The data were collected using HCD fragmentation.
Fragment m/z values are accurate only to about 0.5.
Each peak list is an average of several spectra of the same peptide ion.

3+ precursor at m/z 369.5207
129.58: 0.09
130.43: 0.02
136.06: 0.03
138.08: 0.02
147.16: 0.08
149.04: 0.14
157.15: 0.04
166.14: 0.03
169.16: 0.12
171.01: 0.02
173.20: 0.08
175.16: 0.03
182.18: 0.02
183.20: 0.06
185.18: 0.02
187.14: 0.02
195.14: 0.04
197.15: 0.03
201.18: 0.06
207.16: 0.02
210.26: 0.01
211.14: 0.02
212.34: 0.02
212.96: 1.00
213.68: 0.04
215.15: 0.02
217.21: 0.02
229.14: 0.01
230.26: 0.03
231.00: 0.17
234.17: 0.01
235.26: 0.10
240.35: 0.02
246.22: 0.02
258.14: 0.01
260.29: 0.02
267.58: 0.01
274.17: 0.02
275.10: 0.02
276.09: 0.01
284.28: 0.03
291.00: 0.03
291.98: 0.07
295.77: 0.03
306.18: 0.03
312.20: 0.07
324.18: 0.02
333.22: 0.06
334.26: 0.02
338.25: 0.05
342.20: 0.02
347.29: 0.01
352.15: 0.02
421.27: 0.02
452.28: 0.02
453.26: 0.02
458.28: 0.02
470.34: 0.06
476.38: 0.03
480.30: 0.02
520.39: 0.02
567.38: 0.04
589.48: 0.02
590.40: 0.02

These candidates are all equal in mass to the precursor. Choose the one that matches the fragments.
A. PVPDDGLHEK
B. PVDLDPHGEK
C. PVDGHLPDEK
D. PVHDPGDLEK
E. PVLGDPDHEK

Answer: B
Compare the matched b and y ions: 6 for A, 10 for B, 5 for C, 6 for D and 5 for E.

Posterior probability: 0.99
Ion assignments: y1 = 147.16, a2 = 169.16, b2 = 197.15, b3 = 312.20, y3 = 333.22, y4 = 470.34, y5 = 567.38